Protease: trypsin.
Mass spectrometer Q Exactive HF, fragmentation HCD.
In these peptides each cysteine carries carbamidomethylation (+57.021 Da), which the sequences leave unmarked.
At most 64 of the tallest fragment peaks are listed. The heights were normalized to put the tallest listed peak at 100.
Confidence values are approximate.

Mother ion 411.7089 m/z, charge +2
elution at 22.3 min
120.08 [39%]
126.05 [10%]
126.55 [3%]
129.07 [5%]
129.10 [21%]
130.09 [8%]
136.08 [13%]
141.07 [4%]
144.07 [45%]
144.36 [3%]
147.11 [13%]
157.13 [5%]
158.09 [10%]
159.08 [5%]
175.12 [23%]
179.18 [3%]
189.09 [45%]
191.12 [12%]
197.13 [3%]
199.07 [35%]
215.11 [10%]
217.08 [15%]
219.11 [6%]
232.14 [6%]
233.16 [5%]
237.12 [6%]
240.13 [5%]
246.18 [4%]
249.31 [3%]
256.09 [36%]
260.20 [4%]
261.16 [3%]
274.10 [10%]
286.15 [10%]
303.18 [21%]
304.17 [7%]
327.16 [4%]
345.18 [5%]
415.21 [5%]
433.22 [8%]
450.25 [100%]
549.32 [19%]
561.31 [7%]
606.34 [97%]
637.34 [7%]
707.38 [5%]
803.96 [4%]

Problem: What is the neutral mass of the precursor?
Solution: With 1.00728 as the proton mass, (m/z − 1.00728) × 2 = 821.403 Da.

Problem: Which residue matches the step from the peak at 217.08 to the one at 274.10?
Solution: That is a gap of 57.02, so it matches glycine (G) (residue mass 57.02).

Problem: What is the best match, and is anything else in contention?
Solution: DTGVFAGR
ID confidence: very high

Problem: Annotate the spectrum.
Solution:
m/z 120.08: immonium F
m/z 129.07: int AG
m/z 141.07: int TG-H2O
m/z 158.09: y1-NH3+
m/z 159.08: int TG
m/z 175.12: y1+
m/z 189.09: a2+
m/z 191.12: int FA-CO
m/z 199.07: b2-H2O+
m/z 215.11: y2-NH3+
m/z 217.08: b2+
m/z 219.11: int FA
m/z 232.14: y2+
m/z 256.09: b3-H2O+
m/z 274.10: b3+
m/z 286.15: y3-NH3+
m/z 303.18: y3+
m/z 304.17: int GVF
m/z 433.22: y4-NH3+
m/z 450.25: y4+
m/z 549.32: y5+
m/z 606.34: y6+
m/z 707.38: y7+

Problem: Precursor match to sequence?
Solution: Error in ppm: +0.1 (calculated m/z 411.7089).

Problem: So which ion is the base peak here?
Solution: m/z 450.25 is assigned as y4+, that is, the last 4 residues (FAGR), charge 1+.